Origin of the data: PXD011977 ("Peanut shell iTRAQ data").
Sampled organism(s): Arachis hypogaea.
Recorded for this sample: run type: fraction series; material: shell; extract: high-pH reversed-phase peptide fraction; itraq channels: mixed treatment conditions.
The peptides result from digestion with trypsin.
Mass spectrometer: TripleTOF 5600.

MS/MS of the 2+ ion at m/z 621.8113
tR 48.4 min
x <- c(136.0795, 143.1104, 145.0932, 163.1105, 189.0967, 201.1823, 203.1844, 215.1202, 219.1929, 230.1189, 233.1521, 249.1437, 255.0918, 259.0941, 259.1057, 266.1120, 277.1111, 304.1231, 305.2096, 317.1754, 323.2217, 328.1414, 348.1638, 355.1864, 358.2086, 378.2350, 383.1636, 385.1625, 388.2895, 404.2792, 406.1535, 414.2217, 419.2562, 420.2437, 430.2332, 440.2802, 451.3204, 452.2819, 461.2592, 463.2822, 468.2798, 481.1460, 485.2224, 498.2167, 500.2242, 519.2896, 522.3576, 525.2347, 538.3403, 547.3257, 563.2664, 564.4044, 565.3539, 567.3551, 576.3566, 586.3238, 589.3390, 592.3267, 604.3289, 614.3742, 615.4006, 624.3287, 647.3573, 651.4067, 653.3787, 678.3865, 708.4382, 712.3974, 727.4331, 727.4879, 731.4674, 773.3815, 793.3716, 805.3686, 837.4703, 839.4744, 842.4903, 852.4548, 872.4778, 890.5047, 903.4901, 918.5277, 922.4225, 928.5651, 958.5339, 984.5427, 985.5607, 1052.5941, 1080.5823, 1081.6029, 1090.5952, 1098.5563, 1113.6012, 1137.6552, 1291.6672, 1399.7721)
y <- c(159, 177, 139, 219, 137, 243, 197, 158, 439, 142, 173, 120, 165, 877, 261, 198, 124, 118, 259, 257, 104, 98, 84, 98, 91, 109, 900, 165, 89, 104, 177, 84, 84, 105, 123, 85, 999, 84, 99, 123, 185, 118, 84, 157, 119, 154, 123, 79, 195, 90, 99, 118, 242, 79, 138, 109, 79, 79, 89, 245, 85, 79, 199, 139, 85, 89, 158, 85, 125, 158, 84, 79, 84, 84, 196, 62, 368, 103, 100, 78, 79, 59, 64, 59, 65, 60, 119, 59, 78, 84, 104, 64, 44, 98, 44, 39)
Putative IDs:
1) [Acetyl]-ESFQEEK[iTRAQ8plex]	80%
2) something else	20%
Observed mass: 1241.608 Da
Annotated peaks: 451.3204 is y1+, 259.0941 is b2+, 837.4703 is y4+, 406.1535 is b3+, 984.5427 is y5+